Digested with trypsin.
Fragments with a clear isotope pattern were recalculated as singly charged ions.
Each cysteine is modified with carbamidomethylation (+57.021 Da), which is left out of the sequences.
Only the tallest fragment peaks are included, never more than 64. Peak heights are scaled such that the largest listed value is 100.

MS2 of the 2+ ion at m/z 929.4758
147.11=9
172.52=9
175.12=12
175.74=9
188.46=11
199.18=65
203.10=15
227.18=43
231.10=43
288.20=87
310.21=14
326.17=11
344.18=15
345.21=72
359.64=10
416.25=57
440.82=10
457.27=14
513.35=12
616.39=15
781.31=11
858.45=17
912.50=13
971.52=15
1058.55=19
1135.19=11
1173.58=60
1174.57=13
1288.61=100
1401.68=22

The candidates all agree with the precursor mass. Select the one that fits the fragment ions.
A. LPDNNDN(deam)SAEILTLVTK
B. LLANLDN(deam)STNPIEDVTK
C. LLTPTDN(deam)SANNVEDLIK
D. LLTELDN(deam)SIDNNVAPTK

Option D.

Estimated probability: 0.98
Peak assignments:
* 147.11 = y1
* 345.21 = y3
* 416.25 = y4
* 971.52 = y9
* 1058.55 = y10
* 1173.58 = y11
* 1288.61 = y12
* 1401.68 = y13
* 227.18 = b2
* 457.27 = b4
* 310.21 = b3-H2O
* 199.18 = a2
* 203.10 = internal TE-CO
* 231.10 = internal TE
* 326.17 = internal LTE-H2O
* 344.18 = internal LTE